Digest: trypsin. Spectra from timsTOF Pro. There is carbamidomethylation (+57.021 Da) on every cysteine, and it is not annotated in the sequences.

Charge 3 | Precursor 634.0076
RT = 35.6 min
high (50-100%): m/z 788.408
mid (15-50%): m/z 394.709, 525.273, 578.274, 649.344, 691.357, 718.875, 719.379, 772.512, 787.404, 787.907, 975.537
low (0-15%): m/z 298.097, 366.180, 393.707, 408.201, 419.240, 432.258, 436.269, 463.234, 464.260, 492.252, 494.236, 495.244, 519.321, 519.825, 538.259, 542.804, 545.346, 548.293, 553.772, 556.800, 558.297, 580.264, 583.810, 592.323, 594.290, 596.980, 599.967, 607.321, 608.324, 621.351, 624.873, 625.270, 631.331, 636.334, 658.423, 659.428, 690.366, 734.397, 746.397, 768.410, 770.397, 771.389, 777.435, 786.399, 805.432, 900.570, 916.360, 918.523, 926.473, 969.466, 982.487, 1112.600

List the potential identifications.
LNVHGGGVALGHPIGMSGAR, near certain, 99%

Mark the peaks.
578.27 (y6), 691.36 (y7), 788.41 (y8), 394.71 (y8(2+)), 463.23 (y9(2+)), 982.49 (y10), 548.29 (y11(2+)), 583.81 (y12(2+)), 690.37 (y15(2+)), 718.88 (y16(2+)), 787.40 (y17(2+)), 525.27 (y17(3+)), 558.30 (y18(3+)), 464.26 (b4), 734.40 (b8), 805.43 (b9), 918.52 (b10), 975.54 (b11), 1112.60 (b12), 556.80 (b12(2+)), 770.40 (y8-H2O), 771.39 (y8-NH3), 436.27 (a4), 777.44 (a9), 408.20 (int(NVHG)), 719.38 (y16(2+) M+1), 787.91 (y17(2+) M+1)